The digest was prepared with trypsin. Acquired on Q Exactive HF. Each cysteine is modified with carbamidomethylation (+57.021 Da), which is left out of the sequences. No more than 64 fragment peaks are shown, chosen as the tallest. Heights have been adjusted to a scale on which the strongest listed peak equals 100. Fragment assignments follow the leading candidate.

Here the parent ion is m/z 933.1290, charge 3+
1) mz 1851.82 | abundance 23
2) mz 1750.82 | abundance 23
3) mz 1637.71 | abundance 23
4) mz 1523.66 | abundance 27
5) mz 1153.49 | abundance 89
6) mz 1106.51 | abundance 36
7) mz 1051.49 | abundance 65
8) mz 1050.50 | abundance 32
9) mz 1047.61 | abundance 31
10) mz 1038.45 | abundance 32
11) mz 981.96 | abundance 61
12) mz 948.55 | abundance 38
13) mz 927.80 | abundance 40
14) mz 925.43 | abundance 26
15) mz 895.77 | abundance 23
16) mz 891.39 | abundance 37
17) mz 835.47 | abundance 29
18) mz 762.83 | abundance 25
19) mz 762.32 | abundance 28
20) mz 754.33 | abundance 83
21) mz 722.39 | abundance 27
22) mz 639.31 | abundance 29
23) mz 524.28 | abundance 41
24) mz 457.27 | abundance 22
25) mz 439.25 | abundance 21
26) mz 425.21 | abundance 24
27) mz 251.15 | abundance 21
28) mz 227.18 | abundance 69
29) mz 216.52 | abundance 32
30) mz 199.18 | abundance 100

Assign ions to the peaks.
425.21 y3 +SYR, 524.28 y4 +V, 639.31 y5 +D, 754.33 y6 +D, 891.39 y7 +H, 1038.45 y8 +F, 1153.49 y9 +D, 1523.66 y12 +NQQ, 762.32 y12++, 1637.71 y13 +N, 925.43 y15++ +VL, 981.96 y16++ +I, 1050.50 y17++ +H, 227.18 b2 +II, 457.27 b4 +ET, 835.47 b7 +LQH, 948.55 b8 +I, 1047.61 b9 +V, 439.25 b4-H2O, 199.18 a2, 251.15 int(HI)

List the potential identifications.
IIETLQHIVLNNQQDFHDDVSYR (0.90)

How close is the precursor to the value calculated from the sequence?
Calculated m/z: 933.1350; error: -6.4 ppm.

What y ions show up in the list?
y3, y4, y5, y6, y7, y8, y9, y12, y13, y15, y16 and y17.